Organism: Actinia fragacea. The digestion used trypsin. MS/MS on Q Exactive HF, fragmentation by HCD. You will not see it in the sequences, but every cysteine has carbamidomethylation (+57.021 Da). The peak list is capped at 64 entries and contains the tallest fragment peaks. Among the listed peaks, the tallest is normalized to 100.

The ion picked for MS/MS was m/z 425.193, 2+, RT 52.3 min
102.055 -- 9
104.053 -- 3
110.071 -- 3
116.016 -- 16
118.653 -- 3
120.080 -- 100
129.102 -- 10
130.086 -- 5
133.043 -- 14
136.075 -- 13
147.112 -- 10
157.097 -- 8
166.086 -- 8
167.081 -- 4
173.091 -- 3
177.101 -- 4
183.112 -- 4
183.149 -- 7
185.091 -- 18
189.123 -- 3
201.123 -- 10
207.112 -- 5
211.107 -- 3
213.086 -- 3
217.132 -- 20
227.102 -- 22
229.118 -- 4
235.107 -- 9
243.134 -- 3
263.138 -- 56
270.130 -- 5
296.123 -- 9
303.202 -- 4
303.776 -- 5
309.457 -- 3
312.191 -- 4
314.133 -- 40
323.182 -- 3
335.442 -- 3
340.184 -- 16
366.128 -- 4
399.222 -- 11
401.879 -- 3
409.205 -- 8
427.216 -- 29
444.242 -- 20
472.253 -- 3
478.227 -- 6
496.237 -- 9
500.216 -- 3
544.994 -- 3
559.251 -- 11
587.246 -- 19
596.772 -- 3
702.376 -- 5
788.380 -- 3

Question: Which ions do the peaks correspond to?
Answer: 102.06 = immonium E, 120.08 = immonium F, 133.04 = immonium C(cam), 157.10 = a2, 166.09 = y1, 167.08 = b2-18, 185.09 = b2, 227.10 = internal PE, 243.13 = internal EL, 263.14 = y2, 296.12 = b3-18, 314.13 = b3, 340.18 = internal PEL, 399.22 = a4, 409.21 = b4-18, 427.22 = b4, 500.22 = internal PELC, 559.25 = a5, 587.25 = b5

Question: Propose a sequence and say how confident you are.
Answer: SPELCPF (fairly high)

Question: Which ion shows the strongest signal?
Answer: That peak, m/z 120.080, is immonium F: the immonium ion of phenylalanine.

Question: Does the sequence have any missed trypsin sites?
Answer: No site was missed.

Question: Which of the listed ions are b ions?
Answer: b2, b3, b4 and b5.